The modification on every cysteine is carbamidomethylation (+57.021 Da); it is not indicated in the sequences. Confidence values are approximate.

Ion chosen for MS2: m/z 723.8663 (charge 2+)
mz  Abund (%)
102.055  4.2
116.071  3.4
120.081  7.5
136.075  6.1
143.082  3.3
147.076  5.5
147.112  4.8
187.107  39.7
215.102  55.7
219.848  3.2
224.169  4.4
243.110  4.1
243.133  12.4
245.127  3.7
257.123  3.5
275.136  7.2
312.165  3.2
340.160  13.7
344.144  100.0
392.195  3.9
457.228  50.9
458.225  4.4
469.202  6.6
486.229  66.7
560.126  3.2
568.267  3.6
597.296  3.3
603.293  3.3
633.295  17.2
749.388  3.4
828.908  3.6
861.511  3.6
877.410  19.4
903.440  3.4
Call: DVELIPFFPNQQ
Posterior probability: 99%
Modified residues: none | Calculated mass: 1445.7191 Da | Error: -0.7 ppm | Bonds covered: 8 of 11 | Protein match: Phosphatidylinositol-3-phosphatase SAC1 (sac1, Q55AW9) | Position in protein: 90-101 | Species: Dictyostelium discoideum | Observed mass: 1445.718 Da | Termini: one end was not made by the enzyme | Residues whose order the peaks leave open: D1-V2, P6-F7, P9-N10
Interpreted peaks: 344.144 b3; 486.229 y4; 215.102 b2; 457.228 b4; 187.107 a2; 877.410 y7; 633.295 y5; 340.160 internal PNQ; 243.133 internal EL; 120.081 immonium F; 275.136 y2; 469.202 y4-NH3; 147.076 y1; 102.055 immonium E; 243.110 internal NQ; 392.195 internal PFF; 245.127 internal PF; 257.123 y2-H2O; 603.293 internal PFFPN

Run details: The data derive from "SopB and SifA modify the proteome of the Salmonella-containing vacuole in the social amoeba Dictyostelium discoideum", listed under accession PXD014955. Species in the dataset: Dictyostelium discoideum and Salmonella enterica subsp. enterica serovar Typhimurium str. 14028S. Recorded for this sample: fraction: gel slice 5. Protease used: trypsin. The instrument in this experiment was Q Exactive; ions were fragmented by HCD.